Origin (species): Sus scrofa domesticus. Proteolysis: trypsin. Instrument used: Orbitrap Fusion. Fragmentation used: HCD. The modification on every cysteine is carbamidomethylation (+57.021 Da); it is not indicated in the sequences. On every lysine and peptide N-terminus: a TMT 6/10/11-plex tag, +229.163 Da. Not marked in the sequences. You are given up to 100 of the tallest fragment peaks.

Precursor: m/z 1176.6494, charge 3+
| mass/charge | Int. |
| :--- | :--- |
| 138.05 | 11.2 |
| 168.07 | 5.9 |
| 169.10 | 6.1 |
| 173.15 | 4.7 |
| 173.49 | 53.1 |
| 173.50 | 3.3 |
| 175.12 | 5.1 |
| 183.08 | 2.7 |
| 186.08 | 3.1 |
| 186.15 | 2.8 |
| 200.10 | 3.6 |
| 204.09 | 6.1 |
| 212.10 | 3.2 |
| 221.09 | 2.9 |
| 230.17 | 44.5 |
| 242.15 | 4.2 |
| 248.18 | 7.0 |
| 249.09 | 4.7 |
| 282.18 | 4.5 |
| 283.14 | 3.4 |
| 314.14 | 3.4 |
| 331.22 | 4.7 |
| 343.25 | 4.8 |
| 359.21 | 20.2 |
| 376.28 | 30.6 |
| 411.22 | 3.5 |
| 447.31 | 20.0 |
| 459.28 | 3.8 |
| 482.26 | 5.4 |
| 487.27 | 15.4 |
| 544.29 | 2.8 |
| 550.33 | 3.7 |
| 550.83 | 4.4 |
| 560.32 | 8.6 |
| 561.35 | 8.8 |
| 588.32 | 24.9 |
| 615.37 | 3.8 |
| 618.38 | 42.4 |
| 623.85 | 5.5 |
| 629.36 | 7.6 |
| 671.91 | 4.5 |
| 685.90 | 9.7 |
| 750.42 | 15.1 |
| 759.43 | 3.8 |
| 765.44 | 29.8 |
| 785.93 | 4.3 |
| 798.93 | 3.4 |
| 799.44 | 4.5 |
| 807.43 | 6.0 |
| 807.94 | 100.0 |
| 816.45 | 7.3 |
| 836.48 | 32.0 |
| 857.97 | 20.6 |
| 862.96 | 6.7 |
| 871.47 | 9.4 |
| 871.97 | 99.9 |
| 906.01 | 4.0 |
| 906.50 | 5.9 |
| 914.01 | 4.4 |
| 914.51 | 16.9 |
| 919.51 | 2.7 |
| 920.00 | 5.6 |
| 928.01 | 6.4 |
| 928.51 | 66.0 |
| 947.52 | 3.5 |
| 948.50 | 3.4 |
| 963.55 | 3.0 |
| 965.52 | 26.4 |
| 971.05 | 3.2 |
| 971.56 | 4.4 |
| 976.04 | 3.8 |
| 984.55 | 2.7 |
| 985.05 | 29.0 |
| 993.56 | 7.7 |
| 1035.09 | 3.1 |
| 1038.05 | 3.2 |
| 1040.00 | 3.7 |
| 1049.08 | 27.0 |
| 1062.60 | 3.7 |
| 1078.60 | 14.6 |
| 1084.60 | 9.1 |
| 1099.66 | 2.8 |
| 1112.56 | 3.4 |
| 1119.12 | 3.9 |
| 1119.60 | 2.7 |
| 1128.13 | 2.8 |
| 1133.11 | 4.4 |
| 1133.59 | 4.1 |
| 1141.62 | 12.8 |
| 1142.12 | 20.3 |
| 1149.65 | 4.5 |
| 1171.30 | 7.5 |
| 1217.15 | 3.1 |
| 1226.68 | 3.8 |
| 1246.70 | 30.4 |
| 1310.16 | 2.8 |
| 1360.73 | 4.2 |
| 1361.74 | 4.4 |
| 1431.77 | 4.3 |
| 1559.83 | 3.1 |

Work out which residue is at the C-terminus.
K, lysine.

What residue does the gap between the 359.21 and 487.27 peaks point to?
The observed gap, 128.06, agrees with the residue mass of glutamine (Q), 128.06.

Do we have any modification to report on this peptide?
Modifications to report: none.

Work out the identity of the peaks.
{"y1 +K": 376.28, "y2 +A": 447.31, "y3 +N": 561.35, "y4 +G": 618.38, "y5 +F": 765.44, "y6 +A": 836.48, "y7 +E": 965.52, "y8 +L": 1078.60, "y9 +A": 1149.65, "y10 +P": 1246.70, "y10++": 623.85, "y11 +N": 1360.73, "y12 +A": 1431.77, "y13 +Q": 1559.83, "b1 +E": 359.21, "b2 +Q": 487.27, "b3 +T": 588.32, "b6 +PGK": 1099.66, "b6++": 550.33, "b8++ +GT": 629.36, "b9++ +L": 685.90, "b10++ +E": 750.42, "b11++ +D": 807.94, "b12++ +Q": 871.97, "b13++ +I": 928.51, "b14++ +I": 985.05, "b15++ +Q": 1049.08, "b16++ +A": 1084.60, "b17++ +N": 1141.62, "y7-H2O": 947.52, "y7-NH3": 948.50, "b11-H2O++": 798.93, "b12-H2O++": 862.96, "b13-H2O++": 919.51, "b13-NH3++": 920.00, "b14-H2O++": 976.04, "b17-NH3++": 1133.11, "b19-NH3++": 1217.15, "a1": 331.22, "a2": 459.28, "a3": 560.32, "internal-PA": 169.10, "internal-QA": 200.10, "internal-NP": 212.10, "internal-QI": 242.15, "internal-PAL": 282.18, "internal-ANP": 283.14, "internal-QAN": 314.14, "internal-PALE": 411.22, "internal-PALEA": 482.26, "cleaved tag": 230.17, "b6++ iso1": 550.83, "b11-H2O++ iso1": 799.44, "b17++ iso1": 1142.12, "y11 iso1": 1361.74}

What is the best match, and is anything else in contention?
1) EQTPGKGTLEDQIIQANPALEAFGNAK (high)

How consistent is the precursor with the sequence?
The deviation from the calculated m/z of 1176.6486 is +0.7 ppm.

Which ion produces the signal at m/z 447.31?
m/z 447.31 is labelled y2, which refers to the last 2 residues (AK), charge 1+.

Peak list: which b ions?
b1, b2, b3, b6, b8, b9, b10, b11, b12, b13, b14, b15, b16 and b17.

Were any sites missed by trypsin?
1, on the C-terminal side of K6.